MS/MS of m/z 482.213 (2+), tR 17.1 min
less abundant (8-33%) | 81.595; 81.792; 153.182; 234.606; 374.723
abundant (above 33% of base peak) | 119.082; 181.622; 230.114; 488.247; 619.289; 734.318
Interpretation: TQDMPSER
Est. probability: 0.90
Modifications: none; Chemical formula: C37H62N12O16S; Order not shown by the fragments: T1-Q2, P5-R8
Identified fragments: 734.318 y6, 488.247 y4, 619.289 y5, 230.114 b2

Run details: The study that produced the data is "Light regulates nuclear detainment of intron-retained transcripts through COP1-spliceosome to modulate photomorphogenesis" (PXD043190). In terms of species, the sample is from Arabidopsis thaliana. Conditions of this sample: genotype: DCS1 overexpression (YFP tag); treatment: immunoprecipitation bait DCS1 (YFP tag). Digested with trypsin. Spectra were acquired by HCD fragmentation; the instrument was Orbitrap Fusion.